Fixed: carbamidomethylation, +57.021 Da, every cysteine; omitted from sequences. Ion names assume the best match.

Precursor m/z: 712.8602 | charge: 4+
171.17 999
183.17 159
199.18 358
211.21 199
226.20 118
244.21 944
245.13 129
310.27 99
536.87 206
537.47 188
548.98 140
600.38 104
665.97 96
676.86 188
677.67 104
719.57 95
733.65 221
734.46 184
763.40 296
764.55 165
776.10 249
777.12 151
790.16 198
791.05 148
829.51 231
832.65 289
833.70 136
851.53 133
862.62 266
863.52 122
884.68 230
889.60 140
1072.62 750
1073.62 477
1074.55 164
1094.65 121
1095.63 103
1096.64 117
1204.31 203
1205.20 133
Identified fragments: 244.21 (y(2)) | 600.38 (y(5)) | 763.40 (y(6)) | 862.62 (y(7)) | 1072.62 (y(9)) | 536.87 (y(9)(2+)) | 199.18 (b(2)) | 776.10 (b(13)(2+)) | 832.65 (b(14)(2+)) | 226.20 (y(2)-H2O) | 171.17 (a(2)) | 764.55 (y(6) M+1) | 863.52 (y(7) M+1) | 1073.62 (y(9) M+1)
Proposed sequence: VVSM(+15.99)DENFHPLNELIPLVYIQDPK + a sodium ion in place of a proton (+21.982 Da) (site open) (unlikely, 35%); else anything else (likely, 65%)

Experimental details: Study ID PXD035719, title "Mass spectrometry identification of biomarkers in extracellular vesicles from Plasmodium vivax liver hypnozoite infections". Sample conditions: material: plasma extracellular vesicles. Digestion protease: trypsin. Instrument: Orbitrap Fusion Lumos; fragmentation: HCD. Low-resolution MS/MS; allow 0.5 m/z on fragment masses.